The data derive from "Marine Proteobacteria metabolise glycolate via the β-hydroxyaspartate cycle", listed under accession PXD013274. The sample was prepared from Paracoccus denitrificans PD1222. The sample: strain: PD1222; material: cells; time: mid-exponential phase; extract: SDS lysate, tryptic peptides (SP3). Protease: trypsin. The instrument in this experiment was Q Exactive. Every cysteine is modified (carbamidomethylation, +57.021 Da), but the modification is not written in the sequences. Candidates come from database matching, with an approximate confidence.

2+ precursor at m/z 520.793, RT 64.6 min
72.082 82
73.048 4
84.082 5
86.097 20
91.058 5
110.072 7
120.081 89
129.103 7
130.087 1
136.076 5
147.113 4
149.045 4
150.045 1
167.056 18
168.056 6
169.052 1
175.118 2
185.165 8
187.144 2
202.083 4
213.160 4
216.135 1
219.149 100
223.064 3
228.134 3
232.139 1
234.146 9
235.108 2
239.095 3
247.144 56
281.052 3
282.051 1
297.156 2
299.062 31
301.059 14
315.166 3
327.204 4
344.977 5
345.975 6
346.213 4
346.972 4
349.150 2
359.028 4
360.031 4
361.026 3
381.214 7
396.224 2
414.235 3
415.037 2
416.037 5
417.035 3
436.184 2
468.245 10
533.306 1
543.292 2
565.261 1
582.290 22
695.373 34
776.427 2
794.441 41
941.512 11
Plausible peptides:
#1 VFVINSFSK [99%]
Modified residues: none; Elemental formula: C50H77N11O13; Calculated monoisotopic mass: 1039.5702 Da; Share of listed intensity explained: 78%; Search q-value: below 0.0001; From protein: Aminotransferase (Pden_1818, A1B321); Protein's organism: Paracoccus denitrificans
Fragment ions:
| m/z | ion |
|---|---|
| 72.082 | Imm-V |
| 84.082 | Imm-K-NH3 |
| 86.097 | Imm-L/I |
| 120.081 | Imm-F |
| 129.103 | y1-H2O |
| 130.087 | y1-NH3 |
| 147.113 | y1 |
| 185.165 | internal VI-CO |
| 202.083 | internal NS |
| 213.160 | internal VI |
| 216.135 | y2-H2O |
| 219.149 | a2 |
| 228.134 | internal IN |
| 234.146 | y2 |
| 235.108 | internal SF |
| 247.144 | b2 |
| 297.156 | internal INS-H2O |
| 315.166 | internal INS |
| 327.204 | internal VIN |
| 346.213 | b3 |
| 349.150 | internal NSF |
| 381.214 | y3 |
| 414.235 | internal VINS |
| 436.184 | internal NSFS |
| 468.245 | y4 |
| 565.261 | y5-NH3 |
| 582.290 | y5 |
| 695.373 | y6 |
| 776.427 | y7-H2O |
| 794.441 | y7 |
| 941.512 | y8 |